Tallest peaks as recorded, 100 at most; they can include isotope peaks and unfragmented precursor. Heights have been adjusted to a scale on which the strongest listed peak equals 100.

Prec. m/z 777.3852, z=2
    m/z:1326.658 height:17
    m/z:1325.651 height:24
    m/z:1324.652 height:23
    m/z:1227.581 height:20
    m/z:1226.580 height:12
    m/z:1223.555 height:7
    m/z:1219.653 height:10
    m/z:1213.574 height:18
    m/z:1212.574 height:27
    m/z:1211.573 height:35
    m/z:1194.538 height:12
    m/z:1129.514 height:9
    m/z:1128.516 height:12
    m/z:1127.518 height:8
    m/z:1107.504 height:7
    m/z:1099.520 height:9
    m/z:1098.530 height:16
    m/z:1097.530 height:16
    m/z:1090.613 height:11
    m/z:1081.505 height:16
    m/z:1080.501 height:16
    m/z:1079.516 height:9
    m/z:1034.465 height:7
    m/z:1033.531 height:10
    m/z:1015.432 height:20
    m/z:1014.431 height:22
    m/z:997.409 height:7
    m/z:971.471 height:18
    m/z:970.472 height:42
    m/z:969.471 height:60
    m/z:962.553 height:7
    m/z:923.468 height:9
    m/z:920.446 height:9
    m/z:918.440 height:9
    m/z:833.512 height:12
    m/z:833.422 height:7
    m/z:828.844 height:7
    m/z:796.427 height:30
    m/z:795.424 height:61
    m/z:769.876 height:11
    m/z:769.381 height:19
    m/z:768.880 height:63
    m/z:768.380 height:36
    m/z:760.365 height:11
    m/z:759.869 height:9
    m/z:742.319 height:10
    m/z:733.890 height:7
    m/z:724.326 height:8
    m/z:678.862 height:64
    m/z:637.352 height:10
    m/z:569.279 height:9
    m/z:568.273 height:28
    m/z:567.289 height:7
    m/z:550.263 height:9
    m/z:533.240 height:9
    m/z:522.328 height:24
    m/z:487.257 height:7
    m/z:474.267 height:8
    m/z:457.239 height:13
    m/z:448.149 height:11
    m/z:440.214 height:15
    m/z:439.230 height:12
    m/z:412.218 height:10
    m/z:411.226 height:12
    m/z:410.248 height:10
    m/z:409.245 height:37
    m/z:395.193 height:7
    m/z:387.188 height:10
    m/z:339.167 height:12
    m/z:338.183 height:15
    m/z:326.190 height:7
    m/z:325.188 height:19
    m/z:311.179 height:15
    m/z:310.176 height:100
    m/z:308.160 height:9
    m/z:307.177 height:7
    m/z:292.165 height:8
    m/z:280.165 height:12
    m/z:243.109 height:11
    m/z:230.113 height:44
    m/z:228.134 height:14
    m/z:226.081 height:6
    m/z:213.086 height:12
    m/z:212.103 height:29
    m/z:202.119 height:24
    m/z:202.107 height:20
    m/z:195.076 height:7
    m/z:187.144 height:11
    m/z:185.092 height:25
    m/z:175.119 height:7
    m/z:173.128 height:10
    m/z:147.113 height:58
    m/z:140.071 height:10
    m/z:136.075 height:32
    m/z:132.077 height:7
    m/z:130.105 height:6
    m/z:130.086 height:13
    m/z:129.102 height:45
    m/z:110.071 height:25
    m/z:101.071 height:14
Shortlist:
* QTLNQC(pam)GTDIVYK | probable, 90%
Chemical formula: C66H108N18O23S
Calculated mass: 1552.7555 Da
Mass error: +0.2 ppm
Cleavages seen: 10 of 12
Precursor neutral mass: 1552.756 Da
Order not fixed by the main ion series: Q1-T2, G7-T8
Fragment annotation:
101.071 a(1)
129.102 y(1)-H2O
130.086 y(1)-NH3
130.105 y(1)-H2O M+1
136.075 immonium Y
147.113 y(1)
202.119 a(2)
212.103 b(2)-H2O
213.086 b(2)-NH3
228.134 int(LN)
230.113 b(2)
243.109 int(NQ)
292.165 y(2)-H2O
310.176 y(2)
311.179 y(2) M+1
325.188 b(3)-H2O
326.190 b(3)-H2O M+1
387.188 int(GTDI)
409.245 y(3)
410.248 y(3) M+1
439.230 b(4)-H2O
440.214 b(4)-NH3
448.149 int(C(pam)GTD)
457.239 b(4)
522.328 y(4)
567.289 b(5)-H2O
568.273 b(5)-NH3
569.279 b(5)-NH3 M+1
637.352 y(5)
742.319 b(6)-NH3
768.380 prec-H2O²⁺
768.880 prec-H2O²⁺ M+1
769.381 prec-H2O²⁺ M+2
769.876 prec-H2O²⁺ M+3
795.424 y(7)
796.427 y(7) M+1
969.471 y(8)
970.472 y(8) M+1
971.471 y(8) M+2
1014.431 b(9)-H2O
1015.432 b(9)-H2O M+1
1079.516 y(9)-H2O
1080.501 y(9)-NH3
1081.505 y(9)-NH3 M+1
1097.530 y(9)
1098.530 y(9) M+1
1127.518 b(10)-H2O
1194.538 y(10)-NH3
1211.573 y(10)
1212.574 y(10) M+1
1213.574 y(10) M+2
1226.580 b(11)-H2O
1324.652 y(11)
1325.651 y(11) M+1
1326.658 y(11) M+2

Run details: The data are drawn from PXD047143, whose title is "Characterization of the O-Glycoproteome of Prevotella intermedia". Origin (species): Prevotella intermedia ATCC 25611 = DSM 20706. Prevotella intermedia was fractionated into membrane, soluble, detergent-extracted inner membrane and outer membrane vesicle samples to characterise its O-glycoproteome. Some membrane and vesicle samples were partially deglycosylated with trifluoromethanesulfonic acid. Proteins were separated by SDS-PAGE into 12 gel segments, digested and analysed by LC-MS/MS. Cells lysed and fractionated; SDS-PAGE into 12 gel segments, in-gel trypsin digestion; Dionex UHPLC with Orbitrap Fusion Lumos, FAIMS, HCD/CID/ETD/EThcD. Experimental condition: strain: ATCC 25611. The enzyme used for digestion was trypsin. What were the spectra measured on? Orbitrap Fusion Lumos.